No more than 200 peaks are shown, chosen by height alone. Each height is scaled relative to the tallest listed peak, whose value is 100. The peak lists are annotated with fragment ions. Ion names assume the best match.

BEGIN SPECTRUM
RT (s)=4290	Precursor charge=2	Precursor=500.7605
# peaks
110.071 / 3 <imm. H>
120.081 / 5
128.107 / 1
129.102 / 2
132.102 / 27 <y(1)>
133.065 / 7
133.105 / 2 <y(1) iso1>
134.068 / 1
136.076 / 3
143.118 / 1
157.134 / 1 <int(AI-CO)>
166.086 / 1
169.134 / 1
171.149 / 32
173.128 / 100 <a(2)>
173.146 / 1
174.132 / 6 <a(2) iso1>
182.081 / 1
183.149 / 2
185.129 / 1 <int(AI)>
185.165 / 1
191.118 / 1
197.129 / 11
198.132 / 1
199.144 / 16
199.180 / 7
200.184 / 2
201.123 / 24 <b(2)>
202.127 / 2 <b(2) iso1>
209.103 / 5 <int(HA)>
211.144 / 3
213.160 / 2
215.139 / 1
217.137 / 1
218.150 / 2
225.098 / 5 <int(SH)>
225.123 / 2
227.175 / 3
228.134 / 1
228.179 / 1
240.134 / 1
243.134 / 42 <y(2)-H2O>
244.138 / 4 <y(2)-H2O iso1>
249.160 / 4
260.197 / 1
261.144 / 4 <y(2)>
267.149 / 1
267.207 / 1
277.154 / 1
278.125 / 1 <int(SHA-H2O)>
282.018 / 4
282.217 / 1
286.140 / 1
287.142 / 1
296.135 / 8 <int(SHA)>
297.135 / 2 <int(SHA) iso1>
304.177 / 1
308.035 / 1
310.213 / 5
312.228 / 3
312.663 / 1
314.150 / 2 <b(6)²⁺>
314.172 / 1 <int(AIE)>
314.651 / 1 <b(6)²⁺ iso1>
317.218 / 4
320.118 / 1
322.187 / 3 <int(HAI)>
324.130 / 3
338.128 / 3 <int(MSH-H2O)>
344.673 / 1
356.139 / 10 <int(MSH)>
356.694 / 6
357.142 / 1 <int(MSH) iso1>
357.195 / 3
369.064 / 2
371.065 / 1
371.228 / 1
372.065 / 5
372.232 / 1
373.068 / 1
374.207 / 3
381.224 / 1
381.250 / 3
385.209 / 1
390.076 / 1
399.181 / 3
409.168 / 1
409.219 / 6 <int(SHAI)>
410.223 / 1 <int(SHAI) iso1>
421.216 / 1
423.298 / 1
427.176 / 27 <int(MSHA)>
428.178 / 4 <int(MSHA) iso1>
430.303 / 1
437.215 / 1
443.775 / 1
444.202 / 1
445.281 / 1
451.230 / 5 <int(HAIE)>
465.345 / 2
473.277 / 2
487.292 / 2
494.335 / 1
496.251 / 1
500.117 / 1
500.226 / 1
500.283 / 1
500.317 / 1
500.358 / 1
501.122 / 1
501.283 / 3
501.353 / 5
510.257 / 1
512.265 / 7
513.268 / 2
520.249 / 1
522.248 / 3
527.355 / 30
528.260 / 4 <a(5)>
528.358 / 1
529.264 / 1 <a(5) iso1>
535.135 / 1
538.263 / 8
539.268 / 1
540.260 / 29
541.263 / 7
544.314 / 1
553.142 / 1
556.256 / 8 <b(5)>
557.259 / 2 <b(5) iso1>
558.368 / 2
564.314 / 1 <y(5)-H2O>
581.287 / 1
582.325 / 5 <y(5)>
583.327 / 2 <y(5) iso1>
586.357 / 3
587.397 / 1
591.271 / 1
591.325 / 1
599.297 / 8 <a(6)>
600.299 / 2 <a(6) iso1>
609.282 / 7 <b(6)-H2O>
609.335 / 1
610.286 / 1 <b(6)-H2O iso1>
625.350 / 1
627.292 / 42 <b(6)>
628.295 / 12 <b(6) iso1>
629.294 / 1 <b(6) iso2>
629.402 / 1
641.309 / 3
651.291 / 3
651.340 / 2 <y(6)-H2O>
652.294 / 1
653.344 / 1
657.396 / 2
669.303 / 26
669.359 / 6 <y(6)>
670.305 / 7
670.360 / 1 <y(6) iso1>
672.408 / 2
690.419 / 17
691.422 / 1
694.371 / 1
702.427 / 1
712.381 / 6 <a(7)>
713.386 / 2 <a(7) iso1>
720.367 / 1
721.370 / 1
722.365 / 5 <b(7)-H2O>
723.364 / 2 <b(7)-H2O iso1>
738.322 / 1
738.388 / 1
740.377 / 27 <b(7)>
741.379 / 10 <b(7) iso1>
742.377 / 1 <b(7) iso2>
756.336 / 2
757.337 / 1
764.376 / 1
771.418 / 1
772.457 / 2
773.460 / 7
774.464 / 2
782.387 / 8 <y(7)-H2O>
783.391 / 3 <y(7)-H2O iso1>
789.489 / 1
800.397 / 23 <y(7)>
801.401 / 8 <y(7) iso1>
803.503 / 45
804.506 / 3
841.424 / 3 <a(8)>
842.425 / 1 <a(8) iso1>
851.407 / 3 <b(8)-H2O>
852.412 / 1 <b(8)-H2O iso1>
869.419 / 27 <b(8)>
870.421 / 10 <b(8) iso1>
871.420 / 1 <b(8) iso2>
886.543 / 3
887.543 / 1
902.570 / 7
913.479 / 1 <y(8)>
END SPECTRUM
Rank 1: SLMSHAIEL
Estimated confidence: high
Other possibilities: nothing close
Mods: none; Theoretical neutral mass: 999.5059 Da; Share of listed intensity explained: 55%; Cleavages seen: 8 of 8; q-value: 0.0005; Species: Homo sapiens; Order taken from the database: none
Probable co-eluting peptide: VVLYPLVAK [z=2] - 199.144 b(2); 218.150 y(2); 312.228 b(3); 317.218 y(3); 430.303 y(4); 527.355 y(5); 690.419 y(6); 803.503 y(7); 902.570 y(8)

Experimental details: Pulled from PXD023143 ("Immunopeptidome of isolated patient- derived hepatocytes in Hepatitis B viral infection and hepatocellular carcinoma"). Sample origin: Homo sapiens. Experimental condition: extract: HLA-I bound peptides (immunoprecipitation). Undigested sample; no protease applied. Fragmentation was carried out by HCD, with Orbitrap Fusion Lumos as the instrument.